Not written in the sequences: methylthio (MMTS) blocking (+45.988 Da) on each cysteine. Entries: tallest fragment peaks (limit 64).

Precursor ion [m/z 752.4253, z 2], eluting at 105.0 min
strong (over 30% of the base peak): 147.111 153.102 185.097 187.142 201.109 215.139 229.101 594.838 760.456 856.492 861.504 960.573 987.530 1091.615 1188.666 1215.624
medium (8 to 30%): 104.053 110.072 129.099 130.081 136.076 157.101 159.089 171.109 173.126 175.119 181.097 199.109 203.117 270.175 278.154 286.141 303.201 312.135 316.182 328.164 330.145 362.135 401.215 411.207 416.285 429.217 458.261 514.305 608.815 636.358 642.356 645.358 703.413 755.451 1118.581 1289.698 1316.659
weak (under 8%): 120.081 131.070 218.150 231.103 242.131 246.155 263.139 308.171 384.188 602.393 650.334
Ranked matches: {"TLTPMVTGTSVLGVK": 0.99}
PTMs: none
Formula: C66H118N16O21S
Calculated monoisotopic mass: 1502.8378 Da
Precursor error: -1.2 ppm
Intensity explained: 53%
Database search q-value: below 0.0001
Neutral mass: 1502.836 Da
Order taken from the database: T1-L2, G8-T9, S10-V11, G13-V14
Explained peaks: M immonium (104.053), y(1) (147.111), int(TP-H2O) (181.097), a(2) (187.142), int(TP) (199.109), b(2) (215.139), int(PM) (229.101), y(3) (303.201), b(3) (316.182), y(4) (416.285), int(TPMV) (429.217), y(12)++ (594.838), y(6) (602.393), y(13)-H2O++ (636.358), y(13)++ (645.358), y(8) (760.456), y(9) (861.504), y(10) (960.573), y(11) (1091.615), y(12) (1188.666), y(13) (1289.698)

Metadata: Origin (species): Gallus gallus. Conditions of this sample: strain: specific-pathogen-free White Leghorn; material: spleen; time: 4 days post-infection. Protease for the digest: trypsin. Which instrument? Q Exactive.